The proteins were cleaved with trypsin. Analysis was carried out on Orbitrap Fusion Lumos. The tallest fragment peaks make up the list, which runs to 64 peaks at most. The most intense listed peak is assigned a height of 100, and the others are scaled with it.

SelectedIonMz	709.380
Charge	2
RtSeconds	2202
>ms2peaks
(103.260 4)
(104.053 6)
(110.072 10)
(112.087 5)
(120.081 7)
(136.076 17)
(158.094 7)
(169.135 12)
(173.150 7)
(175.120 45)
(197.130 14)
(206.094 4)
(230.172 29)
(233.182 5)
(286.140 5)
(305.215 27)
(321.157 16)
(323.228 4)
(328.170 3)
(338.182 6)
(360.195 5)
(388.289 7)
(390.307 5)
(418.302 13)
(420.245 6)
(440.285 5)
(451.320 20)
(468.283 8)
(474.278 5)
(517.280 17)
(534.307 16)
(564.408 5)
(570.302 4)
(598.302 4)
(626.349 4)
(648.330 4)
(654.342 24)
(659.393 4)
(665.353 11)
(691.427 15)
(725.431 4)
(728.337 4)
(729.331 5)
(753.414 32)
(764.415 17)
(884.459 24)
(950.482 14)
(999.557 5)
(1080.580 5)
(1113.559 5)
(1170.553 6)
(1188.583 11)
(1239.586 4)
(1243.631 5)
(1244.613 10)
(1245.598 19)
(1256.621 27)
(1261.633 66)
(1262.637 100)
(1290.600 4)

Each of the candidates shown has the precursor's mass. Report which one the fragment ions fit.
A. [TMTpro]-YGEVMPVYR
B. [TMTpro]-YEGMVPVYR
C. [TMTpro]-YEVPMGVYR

[TMTpro]-YGEVMPVYR, labeled A. Compare the matched b and y ions: 12 for A, 10 for B and 6 for C.

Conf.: 0.99
Fragment matches: 175.120 -> y1 +R, 338.182 -> y2 +Y, 534.307 -> y4 +PV, 665.353 -> y5 +M, 764.415 -> y6 +V, 950.482 -> y8 +GE, 468.283 -> b1 +[TMTpro]-Y, 654.342 -> b3 +GE, 753.414 -> b4 +V, 884.459 -> b5 +M, 1080.580 -> b7 +PV, 1243.631 -> b8 +Y, 158.094 -> y1-NH3, 321.157 -> y2-NH3, 517.280 -> y4-NH3, 648.330 -> y5-NH3, 440.285 -> a1, 626.349 -> a3, 286.140 -> int GEV, 328.170 -> int VMP, 360.195 -> int PVY, 104.053 -> immonium M, 112.087 -> immonium R-NH3, 136.076 -> immonium Y, 305.215 -> tag ion